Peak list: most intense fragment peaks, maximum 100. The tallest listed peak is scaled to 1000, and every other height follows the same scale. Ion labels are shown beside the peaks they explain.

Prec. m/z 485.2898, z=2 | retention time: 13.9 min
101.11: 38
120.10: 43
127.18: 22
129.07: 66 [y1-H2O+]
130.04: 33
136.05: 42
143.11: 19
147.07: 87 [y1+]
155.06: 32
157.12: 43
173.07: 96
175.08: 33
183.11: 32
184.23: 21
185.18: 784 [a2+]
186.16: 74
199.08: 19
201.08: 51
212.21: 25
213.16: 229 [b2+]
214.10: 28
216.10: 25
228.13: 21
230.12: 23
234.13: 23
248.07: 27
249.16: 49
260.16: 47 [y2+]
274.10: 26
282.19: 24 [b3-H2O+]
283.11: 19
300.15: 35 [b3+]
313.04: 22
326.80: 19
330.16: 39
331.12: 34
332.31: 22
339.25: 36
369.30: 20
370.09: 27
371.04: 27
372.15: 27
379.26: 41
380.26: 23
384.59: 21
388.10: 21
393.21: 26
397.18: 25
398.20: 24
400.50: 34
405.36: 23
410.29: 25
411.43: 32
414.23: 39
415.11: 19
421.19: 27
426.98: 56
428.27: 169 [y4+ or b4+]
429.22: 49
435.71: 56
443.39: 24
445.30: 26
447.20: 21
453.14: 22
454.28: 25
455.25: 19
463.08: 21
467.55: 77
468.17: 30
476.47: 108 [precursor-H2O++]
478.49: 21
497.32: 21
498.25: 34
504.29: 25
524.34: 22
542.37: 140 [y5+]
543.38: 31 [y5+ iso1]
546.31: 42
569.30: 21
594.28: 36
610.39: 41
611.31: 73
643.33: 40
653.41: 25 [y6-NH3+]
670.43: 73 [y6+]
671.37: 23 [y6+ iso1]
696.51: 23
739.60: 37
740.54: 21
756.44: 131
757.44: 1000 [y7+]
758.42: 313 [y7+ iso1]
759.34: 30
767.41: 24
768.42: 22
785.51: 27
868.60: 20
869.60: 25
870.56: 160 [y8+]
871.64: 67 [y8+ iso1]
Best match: VLSQNPALK
Probability correct: 0.99
PTMs: none; Formula: C43H76N12O13; Error: -0.4 ppm; Cleavages seen: 6 of 8; Protein match: Chromosomal replication initiator protein DnaA (dnaA, B8I3R2); Position in protein: 160-168; Taxon: Ruminiclostridium cellulolyticum; Observed mass: 968.565 Da; Cleavage: one end was not made by the enzyme

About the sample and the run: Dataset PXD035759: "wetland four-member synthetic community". A four-species synthetic wetland community (cellulolytic fermenter, sulfate reducer, hydrogenotrophic and acetoclastic methanogens) was grown on cellulose for 7 days, with or without daily sulfate addition, to study cross-feeding and the response to sulfate intrusion. Conditions of this sample: organism: Ruminiclostridium cellulolyticum + Desulfovibrio vulgaris + Methanospirillum hungatei + Methanosaeta concilii; strain: H10 + Hildenborough + JF-1 + GP6; material: cells (quad-culture cell pellet); medium: modified VM medium with 10 g/L cellulose. Proteins were subjected to digestion with trypsin. Instrument used: LTQ Orbitrap Elite. Fragmentation used: HCD. The fragment scans are low resolution (about ±0.5 m/z).